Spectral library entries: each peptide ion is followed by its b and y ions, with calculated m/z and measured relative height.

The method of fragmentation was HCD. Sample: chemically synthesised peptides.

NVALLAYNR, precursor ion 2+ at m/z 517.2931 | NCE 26
175.119 2 y1
214.119 42 b2
285.156 34 b3
289.162 2 y2
398.240 12 b4
452.225 11 y3
511.324 3 b5
523.262 32 y4
582.361 1 b6
636.346 46 y5
749.430 36 y6
820.468 100 y7

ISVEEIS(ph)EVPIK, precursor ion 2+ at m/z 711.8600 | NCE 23
147.113 19 y1
201.123 15 b2
260.197 9 y2
357.250 100 y3
429.234 14 b4
456.318 10 y4
558.277 16 b5
611.802 53 y10^2+
655.318 16 y11^2+
671.361 13 b6
752.359 43 y6
865.443 21 y7
994.486 8 y8
1066.470 28 b9
1123.528 30 y9
1222.597 22 y10
1276.607 6 b11
1309.629 15 y11

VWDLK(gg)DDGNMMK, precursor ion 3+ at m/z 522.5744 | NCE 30
147.113 29 y1
278.153 23 y2
286.155 35 b2
401.182 25 b3
409.194 9 y3
436.219 3 b6^2+
514.266 6 b4
523.237 7 y4
526.729 42 y8^2+
580.258 35 y5
583.271 33 y9^2+
640.784 31 y10^2+
695.285 35 y6
733.824 46 y11^2+
810.312 100 y7
1052.450 25 y8
1165.534 7 y9
1280.561 6 y10

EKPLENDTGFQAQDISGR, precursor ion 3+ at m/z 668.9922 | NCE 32
175.119 6 y1
232.140 11 y2
258.145 5 b2
319.172 44 y3
338.175 3 y6^2+
373.693 2 y7^2+
432.257 52 y4
437.723 2 y8^2+
468.282 5 b4
492.735 2 b9^2+
511.257 2 y9^2+
547.283 75 y5
566.269 2 b10^2+
597.324 4 b5
630.299 2 b11^2+
665.817 2 b12^2+
675.342 66 y6
746.379 100 y7
826.394 5 b7
874.438 29 y8
927.442 3 b8
984.463 20 b9
1021.506 4 y9
1078.528 7 y10
1131.532 10 b10
1179.575 2 y11
1259.590 3 b11
1330.627 2 b12

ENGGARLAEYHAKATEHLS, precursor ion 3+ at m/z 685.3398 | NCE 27
110.071 40 immonium H
219.134 40 y2
356.193 20 y3
578.791 60 y10^2+
586.283 20 y5
599.784 60 b11^2+
635.302 60 b12^2+
657.320 40 y6
699.350 20 b13^2+
785.415 40 y7
849.913 40 b16^2+
856.452 40 y8
898.438 40 b9
918.443 100 b17^2+
1061.501 40 b10

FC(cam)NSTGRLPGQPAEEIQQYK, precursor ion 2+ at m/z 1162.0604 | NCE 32
308.106 19 b2
310.176 31 y2
438.235 19 y3
566.293 38 y4
679.377 25 y5
758.354 12 b14^2+
822.875 25 b15^2+
936.436 50 b8
937.463 12 y7
943.447 12 b17^2+
1008.500 19 y8
1088.526 19 y19^2+
1105.552 62 y9
1218.568 100 b11
1386.658 19 b13
1387.685 44 y12
1515.701 25 b14
1644.744 31 b15
1885.886 25 b17